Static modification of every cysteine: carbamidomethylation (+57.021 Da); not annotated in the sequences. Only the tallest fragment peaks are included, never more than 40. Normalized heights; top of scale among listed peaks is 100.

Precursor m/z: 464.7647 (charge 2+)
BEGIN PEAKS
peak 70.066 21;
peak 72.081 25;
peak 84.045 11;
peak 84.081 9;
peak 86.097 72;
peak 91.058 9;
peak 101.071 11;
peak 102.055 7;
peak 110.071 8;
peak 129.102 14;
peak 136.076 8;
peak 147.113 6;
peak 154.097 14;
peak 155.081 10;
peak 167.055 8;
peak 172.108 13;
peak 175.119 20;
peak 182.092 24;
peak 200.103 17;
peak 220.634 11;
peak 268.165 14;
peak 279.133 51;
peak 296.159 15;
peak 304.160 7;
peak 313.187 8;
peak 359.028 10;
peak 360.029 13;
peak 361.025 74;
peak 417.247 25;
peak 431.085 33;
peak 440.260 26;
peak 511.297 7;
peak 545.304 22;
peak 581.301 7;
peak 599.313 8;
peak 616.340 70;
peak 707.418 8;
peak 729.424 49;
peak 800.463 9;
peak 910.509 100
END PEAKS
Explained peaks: imm E-H2O = 84.05, imm L/I = 86.10, a1 = 101.07, imm E = 102.06, a2 = 172.11, y1 = 175.12, b2-H2O = 182.09, b2 = 200.10, b3-NH3 = 296.16, y2 = 304.16, b3 = 313.19, y3 = 417.25, y4 = 545.30, y5-NH3 = 599.31, y5 = 616.34, y6 = 729.42, y7 = 800.46
Interpretation: QAIAQLER
Conf.: 0.99
Mods: none
Formula: C39H69N13O13
Theoretical neutral mass: 927.5138 Da
Error: +1.1 ppm
Matched intensity: 44%
Backbone bonds with an ion: 7 of 7
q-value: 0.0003
Order not fixed by the main ion series: none

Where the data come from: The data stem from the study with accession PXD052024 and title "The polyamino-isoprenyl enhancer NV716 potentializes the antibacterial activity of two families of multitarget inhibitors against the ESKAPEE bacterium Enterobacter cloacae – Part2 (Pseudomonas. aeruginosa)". Sample species: Pseudomonas aeruginosa BWHPSA046. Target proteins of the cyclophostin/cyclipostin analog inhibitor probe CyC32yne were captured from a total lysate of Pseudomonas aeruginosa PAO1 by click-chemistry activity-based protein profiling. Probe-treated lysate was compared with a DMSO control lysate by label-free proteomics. Sample conditions: strain: PAO1; material: total cell lysate; extract: streptavidin enrichment of desthiobiotin-clicked proteins. Cleaved with trypsin. Instrument used: Q Exactive Plus. Multiply charged fragments may be listed at their singly charged m/z, since the data were charge-deconvoluted.